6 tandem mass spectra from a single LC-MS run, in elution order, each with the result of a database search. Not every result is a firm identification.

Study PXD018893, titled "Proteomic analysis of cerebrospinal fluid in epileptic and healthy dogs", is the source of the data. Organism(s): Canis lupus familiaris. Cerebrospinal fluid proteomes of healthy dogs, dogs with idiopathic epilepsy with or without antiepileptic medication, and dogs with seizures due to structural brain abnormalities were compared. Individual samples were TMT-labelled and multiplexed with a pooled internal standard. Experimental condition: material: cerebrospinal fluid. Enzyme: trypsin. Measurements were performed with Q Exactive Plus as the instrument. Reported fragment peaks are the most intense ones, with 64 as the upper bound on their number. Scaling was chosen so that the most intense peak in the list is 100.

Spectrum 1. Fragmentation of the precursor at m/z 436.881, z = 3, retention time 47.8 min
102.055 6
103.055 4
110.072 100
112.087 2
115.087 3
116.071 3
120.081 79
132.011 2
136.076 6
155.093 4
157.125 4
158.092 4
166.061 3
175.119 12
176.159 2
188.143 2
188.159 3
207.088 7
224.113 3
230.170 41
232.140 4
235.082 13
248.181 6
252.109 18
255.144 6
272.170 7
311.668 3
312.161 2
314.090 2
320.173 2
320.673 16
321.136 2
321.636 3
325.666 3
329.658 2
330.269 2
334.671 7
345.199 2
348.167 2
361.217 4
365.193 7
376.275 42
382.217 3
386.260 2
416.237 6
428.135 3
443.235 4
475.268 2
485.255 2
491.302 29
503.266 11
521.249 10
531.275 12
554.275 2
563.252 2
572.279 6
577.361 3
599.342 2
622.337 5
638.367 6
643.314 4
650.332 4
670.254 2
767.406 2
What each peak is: 175.119 -> y1, 361.217 -> y3, 521.249 -> y4, 329.658 -> y5++, 345.199 -> b1, 416.237 -> b2, 503.266 -> b3, 650.332 -> b4, 158.092 -> y1-NH3, 485.255 -> b3-H2O, 475.268 -> a3, 622.337 -> a4, 110.072 -> immonium H, 112.087 -> immonium R-NH3, 120.081 -> immonium F, 230.170 -> cleaved tag
Peptide matches: {"[TMT6plex]-DASFHC[Carbamidomethyl]SVR isolated at M+1": "uncertain, 55%"}
Measured neutral mass: 1307.621 Da (M+1 peak)

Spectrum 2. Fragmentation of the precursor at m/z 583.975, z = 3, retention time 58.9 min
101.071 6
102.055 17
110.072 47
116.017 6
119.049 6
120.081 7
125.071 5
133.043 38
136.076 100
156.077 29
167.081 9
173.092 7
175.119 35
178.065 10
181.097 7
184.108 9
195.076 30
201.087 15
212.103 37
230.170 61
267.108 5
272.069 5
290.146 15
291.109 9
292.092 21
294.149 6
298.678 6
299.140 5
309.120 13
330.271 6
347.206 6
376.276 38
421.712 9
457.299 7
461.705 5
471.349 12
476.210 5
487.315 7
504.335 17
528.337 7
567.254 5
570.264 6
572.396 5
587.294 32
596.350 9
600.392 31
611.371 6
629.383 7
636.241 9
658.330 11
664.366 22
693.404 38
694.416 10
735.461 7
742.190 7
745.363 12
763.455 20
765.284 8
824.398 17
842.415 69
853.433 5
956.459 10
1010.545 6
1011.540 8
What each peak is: 376.276 -> y1, 504.335 -> y2, 664.366 -> y3, 824.398 -> y4, 471.349 -> b2, 600.392 -> b3, 763.455 -> b4, 567.254 -> y6-NH3++, 330.271 -> a1, 572.396 -> a3, 735.461 -> a4, 101.071 -> immonium Q, 102.055 -> immonium E, 133.043 -> immonium C(cam), 136.076 -> immonium Y, 230.170 -> cleaved tag
Peptide matches: {"K[TMT6plex]LEYYC[Carbamidomethyl]C[Carbamidomethyl]QK[TMT6plex]": "probable, 95%"}
Mods: a TMT 6/10/11-plex tag on K1, carbamidomethylation on C6, carbamidomethylation on C7 and a TMT 6/10/11-plex tag on K9
Share of listed intensity explained: 39%
Measured neutral mass: 1748.903 Da
Stretches of unproven order: K1-L2

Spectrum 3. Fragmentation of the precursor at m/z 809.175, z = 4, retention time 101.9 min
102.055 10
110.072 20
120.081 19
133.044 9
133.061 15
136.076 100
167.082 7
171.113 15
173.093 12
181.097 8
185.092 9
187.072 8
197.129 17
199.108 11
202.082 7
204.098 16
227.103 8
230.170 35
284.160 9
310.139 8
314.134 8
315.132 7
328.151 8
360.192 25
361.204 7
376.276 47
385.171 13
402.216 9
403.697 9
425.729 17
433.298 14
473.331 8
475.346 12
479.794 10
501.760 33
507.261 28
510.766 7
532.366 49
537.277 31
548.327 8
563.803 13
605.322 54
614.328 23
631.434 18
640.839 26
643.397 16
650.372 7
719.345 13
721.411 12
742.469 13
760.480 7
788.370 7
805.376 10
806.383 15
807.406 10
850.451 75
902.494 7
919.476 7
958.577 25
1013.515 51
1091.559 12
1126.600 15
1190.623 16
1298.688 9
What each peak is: 376.276 -> y1, 475.346 -> y2, 532.366 -> y3, 631.434 -> y4, 760.480 -> y5, 958.577 -> y7, 479.794 -> y7++, 402.216 -> b2, 719.345 -> b5, 806.383 -> b6, 919.476 -> b7, 1091.559 -> b9, 1190.623 -> b10, 742.469 -> y5-H2O, 788.370 -> b6-H2O, 310.139 -> internal-PTE-H2O, 314.134 -> internal-PSE, 315.132 -> internal-AQD, 328.151 -> internal-PTE, 385.171 -> internal-APSE, 102.055 -> immonium E, 136.076 -> immonium Y, 230.170 -> cleaved tag
Peptide matches: {"[TMT6plex]-GDGPYSLTAVINSAQDAPSEAPTEVGVK[TMT6plex] isolated at M+2": "favoured, 80%", "[TMT6plex]-GDGPYSLTAVIN[Deamidated]SAQDAPSEAPTEVGVK[TMT6plex] isolated at M+1": "outside chance, 5%"}
A deamidated peptide is hard to tell from a heavier isotope of the unmodified one.
Measured neutral mass: 3232.671 Da (M+2 peak)

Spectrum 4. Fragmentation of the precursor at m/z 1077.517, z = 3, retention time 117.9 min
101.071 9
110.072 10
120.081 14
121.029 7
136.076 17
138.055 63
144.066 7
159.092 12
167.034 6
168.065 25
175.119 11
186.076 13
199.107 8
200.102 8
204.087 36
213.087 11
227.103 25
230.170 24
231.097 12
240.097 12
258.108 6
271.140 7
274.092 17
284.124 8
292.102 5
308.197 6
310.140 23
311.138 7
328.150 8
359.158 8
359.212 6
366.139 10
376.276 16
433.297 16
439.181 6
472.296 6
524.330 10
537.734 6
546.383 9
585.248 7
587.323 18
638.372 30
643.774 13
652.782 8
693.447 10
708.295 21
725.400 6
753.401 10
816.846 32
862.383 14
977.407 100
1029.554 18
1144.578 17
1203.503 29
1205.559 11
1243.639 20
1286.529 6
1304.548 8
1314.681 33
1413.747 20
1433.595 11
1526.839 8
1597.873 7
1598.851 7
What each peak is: 175.119 -> y1, 524.330 -> y4, 638.372 -> y5, 753.401 -> y6, 1029.554 -> y8, 1144.578 -> y9, 1243.639 -> y10, 1314.681 -> y11, 1413.747 -> y12, 1526.839 -> y13, 1597.873 -> y14, 359.212 -> b1, 472.296 -> b2, 587.323 -> b3, 862.383 -> b5, 977.407 -> b6, 1203.503 -> b8, 1304.548 -> b9, 1433.595 -> b10, 1286.529 -> b9-H2O, 199.107 -> internal-PE-CO, 200.102 -> internal-QA, 213.087 -> internal-DP, 227.103 -> internal-PE, 231.097 -> internal-ET, 240.097 -> internal-EQ-H2O, 258.108 -> internal-EQ, 271.140 -> internal-QAA, 310.140 -> internal-PET-H2O, 328.150 -> internal-PET, 359.158 -> internal-TEQ, 585.248 -> internal-PETEQ, 101.071 -> immonium Q, 110.072 -> immonium H, 136.076 -> immonium Y, 230.170 -> cleaved tag
Peptide matches: {"[TMT6plex]-ELDC[Carbamidomethyl]DDPETEQAALVAVDYIN[Deamidated]NHVLR isolated at M+1": "favoured, 65%", "[TMT6plex]-ELDC[Carbamidomethyl]DDPETEQ[Deamidated]AALVAVDYIN[Deamidated]NHVLR": "outside chance, 20%"}
A deamidated peptide is hard to tell from a heavier isotope of the unmodified one.
Measured neutral mass: 3229.529 Da (M+1 peak)

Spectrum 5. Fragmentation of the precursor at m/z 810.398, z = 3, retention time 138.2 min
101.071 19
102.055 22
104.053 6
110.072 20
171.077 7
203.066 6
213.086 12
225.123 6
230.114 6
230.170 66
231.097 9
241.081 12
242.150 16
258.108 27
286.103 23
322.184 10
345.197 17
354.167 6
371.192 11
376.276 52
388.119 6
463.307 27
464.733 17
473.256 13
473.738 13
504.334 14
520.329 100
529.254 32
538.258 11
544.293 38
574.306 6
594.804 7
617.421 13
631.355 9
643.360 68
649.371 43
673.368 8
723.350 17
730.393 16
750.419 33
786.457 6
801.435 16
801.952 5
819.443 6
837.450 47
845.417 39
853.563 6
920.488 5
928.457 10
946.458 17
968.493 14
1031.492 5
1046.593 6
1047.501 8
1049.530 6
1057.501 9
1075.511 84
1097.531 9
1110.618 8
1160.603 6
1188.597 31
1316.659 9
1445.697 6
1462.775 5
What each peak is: 376.276 -> y1, 463.307 -> y2, 520.329 -> y3, 649.371 -> y4, 750.419 -> y5, 837.450 -> y6, 345.197 -> b1, 473.256 -> b2, 544.293 -> b3, 643.360 -> b4, 730.393 -> b5, 845.417 -> b6, 1075.511 -> b8, 1188.597 -> b9, 1316.659 -> b10, 1445.697 -> b11, 631.355 -> y4-H2O, 819.443 -> y6-H2O, 920.488 -> y7-CH4SO, 1049.530 -> y8-CH4SO, 928.457 -> b7-H2O, 1057.501 -> b8-H2O, 1160.603 -> a9, 203.066 -> internal-SD, 213.086 -> internal-TE-H2O, 230.114 -> internal-QE-CO, 231.097 -> internal-TE, 242.150 -> internal-LQ, 258.108 -> internal-QE, 371.192 -> internal-ELQ, 101.071 -> immonium Q, 102.055 -> immonium E, 104.053 -> immonium M, 230.170 -> cleaved tag
Peptide matches: {"[TMT6plex]-DQAVSDTELQEM[Oxidation]STEGSK[TMT6plex]": "secure, 99%"}
Mods: a TMT 6/10/11-plex tag on the N-terminus, oxidation on M12 and a TMT 6/10/11-plex tag on K18
Share of listed intensity explained: 72%
Measured neutral mass: 2428.172 Da
Specificity: one end was not made by the enzyme
Stretches of unproven order: T7-E8

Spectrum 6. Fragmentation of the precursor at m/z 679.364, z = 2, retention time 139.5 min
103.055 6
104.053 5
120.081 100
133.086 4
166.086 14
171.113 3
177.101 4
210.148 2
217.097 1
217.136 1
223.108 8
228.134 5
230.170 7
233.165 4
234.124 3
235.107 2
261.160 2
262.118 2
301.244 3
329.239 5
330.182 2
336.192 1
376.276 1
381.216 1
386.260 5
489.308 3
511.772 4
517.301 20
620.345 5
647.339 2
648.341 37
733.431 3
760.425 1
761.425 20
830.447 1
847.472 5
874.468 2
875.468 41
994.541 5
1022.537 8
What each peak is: 166.086 -> y1, 223.108 -> y2, 336.192 -> y3, 329.239 -> b1, 386.260 -> b2, 517.301 -> b3, 648.341 -> b4, 761.425 -> b5, 875.468 -> b6, 1022.537 -> b7, 301.244 -> a1, 489.308 -> a3, 620.345 -> a4, 733.431 -> a5, 847.472 -> a6, 994.541 -> a7, 171.113 -> internal-LG, 228.134 -> internal-LN, 233.165 -> internal-FL-CO, 234.124 -> internal-NF-CO, 261.160 -> internal-FL, 262.118 -> internal-NF, 104.053 -> immonium M, 120.081 -> immonium F, 230.170 -> cleaved tag
Peptide matches: {"[TMT6plex]-VGMMLNFLGF": "secure, 99%"}
Mods: a TMT 6/10/11-plex tag on the N-terminus
Share of listed intensity explained: 90%
Measured neutral mass: 1356.713 Da
Specificity: one end was not made by the enzyme
Stretches of unproven order: none